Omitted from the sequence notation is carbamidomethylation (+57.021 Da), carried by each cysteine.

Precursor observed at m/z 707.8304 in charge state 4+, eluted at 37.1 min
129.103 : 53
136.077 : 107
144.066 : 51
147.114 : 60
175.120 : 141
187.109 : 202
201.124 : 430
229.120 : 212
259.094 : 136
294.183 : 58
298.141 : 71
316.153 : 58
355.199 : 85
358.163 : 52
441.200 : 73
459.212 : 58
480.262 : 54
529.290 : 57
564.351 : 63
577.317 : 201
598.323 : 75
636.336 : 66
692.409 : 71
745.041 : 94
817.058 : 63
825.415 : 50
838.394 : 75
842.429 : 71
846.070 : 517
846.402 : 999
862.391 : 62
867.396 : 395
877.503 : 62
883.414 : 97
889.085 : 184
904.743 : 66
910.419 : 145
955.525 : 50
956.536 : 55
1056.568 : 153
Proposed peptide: VESGCWM(ox)LYERPNYQGQQYLLR + a sodium ion in place of a proton (+21.982 Da) (site open) 0.30; else VESGCWMLYERP(ox)NYQGQQYLLR and a sodium ion in place of a proton (+21.982 Da), position not fixed by the fragments 0.05
Positional isomers that this scan does not fully resolve.
Ion assignments for the first candidate:
175.12 y1
564.35 y4
692.41 y5
877.50 y7
838.39 y19^3+
867.40 y20^3+
910.42 y21^3+
229.12 b2
316.15 b3
298.14 b3-H2O
201.12 a2
136.08 imm Y

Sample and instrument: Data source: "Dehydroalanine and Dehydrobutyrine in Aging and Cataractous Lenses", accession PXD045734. The sample comes from Homo sapiens. Sample details: material: lens fiber cells; extract: urea-insoluble fraction. The peptides result from digestion with trypsin. MS/MS on Q Exactive, fragmentation by HCD.